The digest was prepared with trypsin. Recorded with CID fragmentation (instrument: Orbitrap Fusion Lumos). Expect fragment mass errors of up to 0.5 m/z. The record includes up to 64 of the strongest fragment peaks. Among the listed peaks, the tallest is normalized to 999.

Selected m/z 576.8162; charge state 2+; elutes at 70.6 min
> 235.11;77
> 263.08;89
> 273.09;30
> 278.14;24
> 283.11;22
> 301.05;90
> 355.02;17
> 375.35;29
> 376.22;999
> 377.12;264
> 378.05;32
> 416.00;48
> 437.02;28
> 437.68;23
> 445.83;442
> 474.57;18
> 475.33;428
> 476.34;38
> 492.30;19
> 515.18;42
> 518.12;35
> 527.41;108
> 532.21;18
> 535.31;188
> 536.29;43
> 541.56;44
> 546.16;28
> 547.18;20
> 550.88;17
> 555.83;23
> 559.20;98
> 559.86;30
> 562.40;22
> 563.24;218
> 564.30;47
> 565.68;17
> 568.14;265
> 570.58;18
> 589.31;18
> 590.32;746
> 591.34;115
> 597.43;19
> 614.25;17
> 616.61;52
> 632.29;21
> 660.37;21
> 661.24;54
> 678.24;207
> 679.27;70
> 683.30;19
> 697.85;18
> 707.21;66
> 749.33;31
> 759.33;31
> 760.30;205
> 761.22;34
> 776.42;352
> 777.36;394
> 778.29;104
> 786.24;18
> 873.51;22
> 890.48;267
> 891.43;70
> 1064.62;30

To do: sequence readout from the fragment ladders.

Neutral precursor mass: 1151.618 Da, from m/z 576.8162 at charge 2+.

The y-ion series, read from the C-terminus, with a start of 19.018 (water plus a proton):
y1 376.22: +357.20 = K(+229.16)
y2 475.33: +99.11 = V
y3 590.32: +114.99 = D
y4 776.42: +186.10 = W
y5 890.48: +114.06 = N
From the end of the y ladder to the whole peptide (MH+): 262.15 = a gap, perhaps D + F, or D + M(+15.99), or M + M, or V + Y

b series read N-terminus first; origin at a proton (1.007):
b2 263.08: +262.07 = a gap, perhaps D + F, or D + M(+15.99), or M + M, or V + Y
b3 377.12: +114.04 = N
b4 563.24: +186.12 = W
b5 678.24: +115.00 = D
b6 777.36: +99.12 = V
Subtracting water and the last b ion from MH+: 357.25 = K(+229.16)

So far the sequence reads (262.07 Da)NWDVK(tmt), with masses in place of the unread parts.

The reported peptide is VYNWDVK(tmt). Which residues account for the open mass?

- VY: calculated 262.132, observed 262.07
Whole peptide: calculated 1151.618 Da, measured 1151.618.

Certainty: firm
Fragment matches: y(1) 376.22 | y(3) 590.32 | y(5)++ 445.83 | y(2) 475.33 | b(6) 777.36 | y(4) 776.42 | y(5) 890.48 | b(3) 377.12 | b(4) 563.24 | b(5) 678.24 | b(6)-NH3 760.30 | a(4) 535.31 | y(3) isotope 591.34 | y(6)++ 527.41 | b(6) isotope 778.29 | b(2) 263.08 | a(2) 235.11 | y(5) isotope 891.43 | b(5) isotope 679.27 | b(5)-NH3 661.24 | b(4) isotope 564.30 | y(2) isotope 476.34 | b(6)-NH3 isotope 761.22 | b(3) isotope 378.05 | a(6) 749.33 | b(4)-NH3 546.16 | y(5)-NH3 873.51 | b(5)-H2O 660.37